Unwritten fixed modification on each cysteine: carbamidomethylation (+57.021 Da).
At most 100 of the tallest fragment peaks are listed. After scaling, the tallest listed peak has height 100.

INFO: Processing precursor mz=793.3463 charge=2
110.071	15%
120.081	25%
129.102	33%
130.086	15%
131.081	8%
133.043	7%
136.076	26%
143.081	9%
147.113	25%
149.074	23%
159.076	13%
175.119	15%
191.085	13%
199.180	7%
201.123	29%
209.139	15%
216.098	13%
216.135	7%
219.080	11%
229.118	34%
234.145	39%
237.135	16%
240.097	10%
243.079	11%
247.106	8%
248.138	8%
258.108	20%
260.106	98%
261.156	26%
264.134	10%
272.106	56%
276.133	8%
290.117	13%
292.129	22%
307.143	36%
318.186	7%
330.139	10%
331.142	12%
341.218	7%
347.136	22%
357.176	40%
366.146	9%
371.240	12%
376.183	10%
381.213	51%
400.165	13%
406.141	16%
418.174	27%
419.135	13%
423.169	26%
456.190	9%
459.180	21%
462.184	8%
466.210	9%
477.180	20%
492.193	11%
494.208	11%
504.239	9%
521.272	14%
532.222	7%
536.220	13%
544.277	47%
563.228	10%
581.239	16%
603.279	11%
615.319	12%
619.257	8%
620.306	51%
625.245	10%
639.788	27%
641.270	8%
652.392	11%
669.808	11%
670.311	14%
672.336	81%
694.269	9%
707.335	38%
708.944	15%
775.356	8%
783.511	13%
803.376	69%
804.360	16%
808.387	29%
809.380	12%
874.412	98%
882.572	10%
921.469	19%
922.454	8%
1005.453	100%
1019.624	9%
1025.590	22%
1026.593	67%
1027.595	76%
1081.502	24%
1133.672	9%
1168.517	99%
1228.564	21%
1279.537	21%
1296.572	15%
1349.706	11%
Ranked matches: {"ASMQYMAMGAYFSK": "confident, 99%"}
Modifications: none; Calculated monoisotopic mass: 1584.6775 Da; Explained intensity: 52%; Cleavages seen: 12 of 13; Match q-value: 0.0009; Source protein: Ferritin (PSYICH_LOCUS2636, A0A9P0CF50); Residues: 55-68; Taxon: Psylliodes chrysocephalus; Precursor neutral mass: 1584.678 Da
Assignments:
* 1005.453 = y9+
* 1168.517 = y10+
* 260.106 = internal-MQ
* 874.412 = y8+
* 672.336 = y6+
* 803.376 = y7+
* 272.106 = b3-H2O+
* 381.213 = y3+
* 544.277 = y4+
* 234.145 = y2+
* 129.102 = y1-H2O+
* 418.174 = b4+
* 639.788 = y11-H2O++
* 136.076 = imm Y
* 423.169 = internal-MQY
* 147.113 = y1+
* 120.081 = imm F
* 292.129 = internal-QY
* 347.136 = internal-SMQ
* 581.239 = b5+
* 1296.572 = y11+
* 130.086 = y1-NH3+
* 191.085 = internal-SM-CO
* 159.076 = b2+
* 400.165 = b4-H2O+
* 290.117 = b3+
* 615.319 = y5+
* 331.142 = internal-AMGA
* 219.080 = internal-SM
* 494.208 = internal-QYMA
* 264.134 = internal-QY-CO
* 563.228 = b5-H2O+
* 366.146 = internal-YMA
* 694.269 = b6-H2O+
* 131.081 = a2+
* 216.135 = y2-H2O+

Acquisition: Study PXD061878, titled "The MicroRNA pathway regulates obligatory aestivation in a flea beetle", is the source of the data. Sampled organism(s): Psylliodes chrysocephalus. The sample: material: whole body, adult females (pool of 4). The proteins had been digested by trypsin. The spectra come from Q Exactive, and fragmentation was by HCD.